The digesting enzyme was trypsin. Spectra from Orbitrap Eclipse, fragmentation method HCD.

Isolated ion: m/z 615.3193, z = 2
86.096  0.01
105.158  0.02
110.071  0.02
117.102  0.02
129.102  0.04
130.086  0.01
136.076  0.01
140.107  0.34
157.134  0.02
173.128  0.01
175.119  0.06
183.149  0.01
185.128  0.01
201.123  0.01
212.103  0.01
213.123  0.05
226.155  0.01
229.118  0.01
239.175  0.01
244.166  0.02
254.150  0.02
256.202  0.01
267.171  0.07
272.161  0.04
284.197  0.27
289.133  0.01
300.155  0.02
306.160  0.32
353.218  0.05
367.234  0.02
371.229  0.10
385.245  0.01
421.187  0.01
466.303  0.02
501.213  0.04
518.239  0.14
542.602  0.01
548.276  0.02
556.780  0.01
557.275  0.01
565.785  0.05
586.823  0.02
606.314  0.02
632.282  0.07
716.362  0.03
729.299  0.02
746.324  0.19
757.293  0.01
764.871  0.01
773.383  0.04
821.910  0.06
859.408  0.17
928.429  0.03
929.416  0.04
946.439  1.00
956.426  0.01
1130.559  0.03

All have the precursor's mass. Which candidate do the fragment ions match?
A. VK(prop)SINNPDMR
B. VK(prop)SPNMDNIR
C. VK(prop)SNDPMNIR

The answer is A. Counting the matched b and y ions gives 12 for A, 7 for B and 7 for C.

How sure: 0.90
Fragment ions:
86.096,Imm-L/I
173.128,internal SI-CO
175.119,y1
201.123,internal SI
212.103,internal NP
244.166,internal K(prop)S-CO
254.150,internal K(prop)S-H2O
256.202,a2
267.171,b2-NH3
272.161,internal K(prop)S
284.197,b2
289.133,y2-NH3
306.160,y2
353.218,b3-H2O
367.234,internal K(prop)SI-H2O
371.229,b3
385.245,internal K(prop)SI
421.187,y3
466.303,b4-H2O
501.213,y4-NH3
518.239,y4
556.780,y9-H2O^2
557.275,y9-NH3^2
565.785,y9^2
606.314,precursor-H2O^2
632.282,y5
729.299,y6-NH3
746.324,y6
859.408,y7
928.429,y8-H2O
929.416,y8-NH3
946.439,y8
1130.559,y9